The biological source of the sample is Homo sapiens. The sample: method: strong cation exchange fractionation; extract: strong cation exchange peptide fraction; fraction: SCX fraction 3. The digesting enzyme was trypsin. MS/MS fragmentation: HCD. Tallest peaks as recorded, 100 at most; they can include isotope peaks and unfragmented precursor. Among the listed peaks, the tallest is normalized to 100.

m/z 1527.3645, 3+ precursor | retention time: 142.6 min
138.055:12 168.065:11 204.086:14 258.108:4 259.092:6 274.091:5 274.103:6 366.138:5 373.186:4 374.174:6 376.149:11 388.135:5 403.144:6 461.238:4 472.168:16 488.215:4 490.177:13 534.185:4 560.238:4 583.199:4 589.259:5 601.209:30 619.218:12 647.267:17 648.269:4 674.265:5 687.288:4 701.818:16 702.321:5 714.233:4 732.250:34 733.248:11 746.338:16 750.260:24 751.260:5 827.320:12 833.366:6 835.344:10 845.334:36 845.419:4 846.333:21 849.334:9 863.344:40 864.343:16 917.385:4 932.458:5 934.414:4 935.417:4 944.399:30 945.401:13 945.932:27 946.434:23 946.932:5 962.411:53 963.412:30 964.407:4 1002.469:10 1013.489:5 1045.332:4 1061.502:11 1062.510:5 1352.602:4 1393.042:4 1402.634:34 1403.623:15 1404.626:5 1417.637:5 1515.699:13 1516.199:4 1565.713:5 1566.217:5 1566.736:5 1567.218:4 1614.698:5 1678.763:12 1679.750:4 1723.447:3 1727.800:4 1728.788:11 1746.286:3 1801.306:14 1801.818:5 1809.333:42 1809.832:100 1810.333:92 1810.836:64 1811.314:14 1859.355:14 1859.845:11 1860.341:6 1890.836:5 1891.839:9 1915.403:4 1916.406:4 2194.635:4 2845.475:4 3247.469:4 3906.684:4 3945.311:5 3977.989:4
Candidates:
- SESGEEMLVPFQDTPVEVEQNTELPDYLPEDESPTKEQDK isolated at M+1 0.90
Modifications: none
Elemental formula: C196H300N46O78S
Source protein: Armadillo repeat-containing protein 1 (ARMC1, Q9NVT9)
Residues: 214-253
Organism: Homo sapiens
Order not shown by the fragments: S1-E5, P10-D13, T14-E17, V18-E23, P25-D26, P29-D31, P34-K40
Fragment ions:
258.108  internal EQ
259.092  internal EE
274.103  internal ESG
373.186  internal PFQ
374.174  internal EML
376.149  internal PDY
403.144  internal ESGE
472.168  b5-18
488.215  internal PFQD
490.177  b5
589.259  internal PFQDT
601.209  b6-18
619.218  b6
701.818  y12^2
702.321  y12^2 iso1
732.250  b7-18
733.248  b7-18 iso1
750.260  b7
751.260  b7 iso1
835.344  a8
845.334  b8-18
845.419  y7
846.333  b8-18 iso1
863.344  b8
864.343  b8 iso1
932.458  y8
934.414  a9
935.417  a9 iso1
944.399  b9-18
945.401  b9-18 iso1
945.932  y16^2
946.434  y16^2 iso1
946.932  y16^2 iso2
962.411  b9
963.412  b9 iso1
964.407  b9 iso2
1002.469  y17^2
1061.502  y9
1062.510  y9 iso1
1352.602  y23^2
1402.634  y12
1515.699  y13
1565.713  y27^2
1566.217  y27^2 iso1
1678.763  y14
1728.788  b16-18
1809.333  y31^2
1809.832  y31^2 iso1
1810.333  y31^2 iso2
1810.836  y31^2 iso3
1890.836  y16
1891.839  y16 iso1
1915.403  y33^2